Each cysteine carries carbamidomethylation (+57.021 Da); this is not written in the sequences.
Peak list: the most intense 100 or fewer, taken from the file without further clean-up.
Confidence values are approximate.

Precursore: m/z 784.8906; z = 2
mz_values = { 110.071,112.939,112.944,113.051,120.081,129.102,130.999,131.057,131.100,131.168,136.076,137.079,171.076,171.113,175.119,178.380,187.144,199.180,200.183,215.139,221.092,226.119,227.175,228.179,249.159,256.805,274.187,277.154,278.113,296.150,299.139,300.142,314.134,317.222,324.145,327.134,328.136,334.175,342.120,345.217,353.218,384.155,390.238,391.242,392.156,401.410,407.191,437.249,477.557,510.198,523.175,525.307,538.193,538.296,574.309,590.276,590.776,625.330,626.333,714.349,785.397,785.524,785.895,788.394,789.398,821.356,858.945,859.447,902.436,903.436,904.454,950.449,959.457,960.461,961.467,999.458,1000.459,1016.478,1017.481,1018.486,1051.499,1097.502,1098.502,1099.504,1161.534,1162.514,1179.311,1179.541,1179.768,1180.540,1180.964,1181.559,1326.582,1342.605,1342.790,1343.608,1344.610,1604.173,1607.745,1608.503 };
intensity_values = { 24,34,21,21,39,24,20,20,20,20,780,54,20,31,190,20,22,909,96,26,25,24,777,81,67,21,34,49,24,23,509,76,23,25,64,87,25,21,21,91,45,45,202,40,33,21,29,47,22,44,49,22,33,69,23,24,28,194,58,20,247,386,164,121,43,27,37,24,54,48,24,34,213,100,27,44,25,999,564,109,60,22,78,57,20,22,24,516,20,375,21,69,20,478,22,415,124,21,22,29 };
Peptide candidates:
- LIYYGGNYSTYVR	0.99
Modified residues: none
Molecular formula: C74H105N17O21
Share of listed intensity explained: 79%
Bond coverage: 11 of 12
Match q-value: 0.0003
Observed mass: 1567.767 Da
Fragment assignments: 1016.478: y9 | 199.180: a2 | 136.076: Imm-Y | 227.175: b2 | 1017.481: y9 M+1 | 1179.541: y10 | 299.139: int. YY-CO | 1342.605: y11 | 1343.608: y11 M+1 | 1180.540: y10 M+1 | 959.457: y8 | 390.238: b3 | 625.330: y5 | 175.119: y1 | 1344.610: y11 M+2 | 788.394: y6 | 1018.486: y9 M+2 | 960.461: y8 M+1 | 200.183: a2 M+1 | 327.134: int. YY | 228.179: b2 M+1 | 300.142: int. YY-CO M+1 | 538.296: y4 | 249.159: int. IY-CO | 626.333: y5 M+1 | 137.079: Imm-Y M+1 | 902.436: y7 | 277.154: int. IY | 903.436: y7 M+1 | 437.249: y3 | 384.155: int. YYG | 999.458: y9-NH3 | 789.398: y6 M+1 | 391.242: b3 M+1 | 274.187: y2 | 392.156: int. YGGN | 590.776: y10++ M+1 | 961.467: y8 M+2 | 221.092: int. YG | 328.136: int. YY M+1 | 1000.459: y9-NH3 M+1 | 278.113: int. NY | 590.276: y10++ | 1162.514: y10-NH3 | 1161.534: y10-H2O

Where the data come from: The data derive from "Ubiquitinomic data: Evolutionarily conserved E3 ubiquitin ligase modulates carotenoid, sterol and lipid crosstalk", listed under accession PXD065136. The sample is from Phaffia rhodozyma. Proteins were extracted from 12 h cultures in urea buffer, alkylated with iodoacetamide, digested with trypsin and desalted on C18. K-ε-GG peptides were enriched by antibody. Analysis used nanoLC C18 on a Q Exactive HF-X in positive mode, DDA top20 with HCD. Experimental condition: strain: CBS 6938; material: cells; time: 12 h culture; extract: K-ε-GG ubiquitin remnant peptide enrichment. Peptides were produced with trypsin as the protease. Instrument used: Q Exactive HF-X. Fragmentation used: HCD.